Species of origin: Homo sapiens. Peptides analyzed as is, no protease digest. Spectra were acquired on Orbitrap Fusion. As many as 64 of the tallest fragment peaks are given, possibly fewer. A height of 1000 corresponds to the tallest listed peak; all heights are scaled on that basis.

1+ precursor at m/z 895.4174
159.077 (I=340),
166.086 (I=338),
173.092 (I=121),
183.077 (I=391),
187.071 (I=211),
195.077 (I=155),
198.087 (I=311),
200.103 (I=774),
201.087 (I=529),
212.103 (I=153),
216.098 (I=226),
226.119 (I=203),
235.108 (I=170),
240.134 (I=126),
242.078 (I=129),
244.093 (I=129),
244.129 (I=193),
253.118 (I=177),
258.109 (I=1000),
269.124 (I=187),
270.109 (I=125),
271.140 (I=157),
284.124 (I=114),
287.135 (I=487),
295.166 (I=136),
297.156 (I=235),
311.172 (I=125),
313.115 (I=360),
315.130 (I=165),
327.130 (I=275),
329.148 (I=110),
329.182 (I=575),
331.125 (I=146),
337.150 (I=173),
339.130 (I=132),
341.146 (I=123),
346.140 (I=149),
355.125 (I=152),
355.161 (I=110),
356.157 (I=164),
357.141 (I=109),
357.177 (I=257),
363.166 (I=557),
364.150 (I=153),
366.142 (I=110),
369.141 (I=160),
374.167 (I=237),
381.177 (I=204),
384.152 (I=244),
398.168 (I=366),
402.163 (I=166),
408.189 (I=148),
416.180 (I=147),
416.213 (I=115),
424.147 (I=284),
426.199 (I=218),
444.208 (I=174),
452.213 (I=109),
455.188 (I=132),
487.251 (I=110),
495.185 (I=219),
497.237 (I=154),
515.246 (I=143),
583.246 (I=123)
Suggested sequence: AEGVSAQSF
Estimated confidence: confident
Modifications: none | Chemical formula: C38H58N10O15 | Monoisotopic mass: 894.4083 Da | Intensity explained: 43% | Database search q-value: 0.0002 | Measured neutral mass: 894.410 Da
Identified fragments:
m/z 258.109: b_3
m/z 329.182: a_4
m/z 363.166: y_3-H2O
m/z 201.087: b_2
m/z 287.135: internal-SAQ
m/z 166.086: y_1
m/z 357.177: b_4
m/z 374.167: internal-SAQS
m/z 426.199: b_5-H2O
m/z 381.177: y_3
m/z 226.119: internal-GVS-H2O
m/z 244.129: internal-GVS
m/z 269.124: internal-SAQ-H2O
m/z 253.118: y_2
m/z 444.208: b_5
m/z 235.108: y_2-H2O
m/z 497.237: b_6-H2O
m/z 515.246: b_6
m/z 173.092: a_2
m/z 416.213: a_5
m/z 487.251: a_6
m/z 452.213: y_4